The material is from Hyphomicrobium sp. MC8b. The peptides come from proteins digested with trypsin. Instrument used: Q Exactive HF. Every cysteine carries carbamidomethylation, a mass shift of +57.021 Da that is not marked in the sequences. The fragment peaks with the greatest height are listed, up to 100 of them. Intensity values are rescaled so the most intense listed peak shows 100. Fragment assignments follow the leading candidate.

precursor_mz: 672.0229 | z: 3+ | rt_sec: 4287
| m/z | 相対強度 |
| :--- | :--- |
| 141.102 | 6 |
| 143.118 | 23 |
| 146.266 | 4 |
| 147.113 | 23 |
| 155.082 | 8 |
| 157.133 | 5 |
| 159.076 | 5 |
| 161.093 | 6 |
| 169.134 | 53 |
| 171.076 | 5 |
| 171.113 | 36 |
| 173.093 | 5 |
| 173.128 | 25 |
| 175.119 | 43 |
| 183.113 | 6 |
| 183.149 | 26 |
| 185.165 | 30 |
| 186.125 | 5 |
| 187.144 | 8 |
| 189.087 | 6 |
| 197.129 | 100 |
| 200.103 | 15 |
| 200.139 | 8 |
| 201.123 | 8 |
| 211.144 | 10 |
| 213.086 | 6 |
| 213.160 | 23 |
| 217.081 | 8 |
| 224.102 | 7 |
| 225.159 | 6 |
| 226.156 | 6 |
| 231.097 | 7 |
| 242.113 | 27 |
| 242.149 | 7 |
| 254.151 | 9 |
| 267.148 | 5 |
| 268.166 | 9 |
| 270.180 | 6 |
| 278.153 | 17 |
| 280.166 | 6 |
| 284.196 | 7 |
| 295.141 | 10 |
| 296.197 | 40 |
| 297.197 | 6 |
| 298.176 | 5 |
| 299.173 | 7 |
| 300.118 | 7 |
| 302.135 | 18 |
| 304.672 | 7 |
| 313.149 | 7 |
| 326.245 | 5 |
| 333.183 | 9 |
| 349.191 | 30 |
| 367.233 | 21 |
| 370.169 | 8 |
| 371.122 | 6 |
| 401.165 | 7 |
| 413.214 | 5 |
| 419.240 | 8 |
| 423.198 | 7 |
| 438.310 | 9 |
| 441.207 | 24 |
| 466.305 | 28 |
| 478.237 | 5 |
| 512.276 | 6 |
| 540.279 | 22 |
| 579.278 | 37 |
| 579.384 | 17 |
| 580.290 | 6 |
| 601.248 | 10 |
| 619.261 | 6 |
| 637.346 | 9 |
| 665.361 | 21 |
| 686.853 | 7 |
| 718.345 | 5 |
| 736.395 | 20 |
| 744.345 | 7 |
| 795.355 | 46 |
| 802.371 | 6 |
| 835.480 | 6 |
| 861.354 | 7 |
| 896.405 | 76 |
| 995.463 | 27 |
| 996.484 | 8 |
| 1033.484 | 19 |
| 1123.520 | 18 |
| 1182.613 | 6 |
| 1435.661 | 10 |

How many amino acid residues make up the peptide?
21 residues in total.

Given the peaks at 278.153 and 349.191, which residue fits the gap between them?
The gap amounts to 71.038; the matching residue is alanine (A) at residue mass 71.037.

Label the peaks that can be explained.
y1 +K 147.11; y2 +M 278.15; y3 +A 349.19; y4 +E 478.24; y5 +T 579.28; y7 +SE 795.36; y8 +T 896.41; y9 +V 995.46; y11 +GA 1123.52; y15 1435.66; y15++ 718.35; b2 +LG 171.11; b3 +I 284.20; b6 +PVV 579.38; a2 143.12; AGA internal 200.10; PGS-H2O internal 224.10; PGS internal 242.11; VPG internal 254.15; GIP internal 268.17; PVV internal 296.20; AGAV internal 299.17; TEA internal 302.14; PGSA internal 313.15; GIPV internal 367.23; PGSAG internal 370.17; PGSAGA internal 441.21

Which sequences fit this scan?
- LGIPVVPGSAGAVTSETEAMK: 99%

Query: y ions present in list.
y1, y2, y3, y4, y5, y7, y8, y9, y11 and y15.

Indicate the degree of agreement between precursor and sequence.
Error +0.8 ppm vs. calculated m/z 672.0224.

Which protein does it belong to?
Biotin carboxylase (SAMN04488557_2432, A0A1I7NJH5, Hyphomicrobium facile), residues 126 to 146.

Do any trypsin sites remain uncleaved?
None.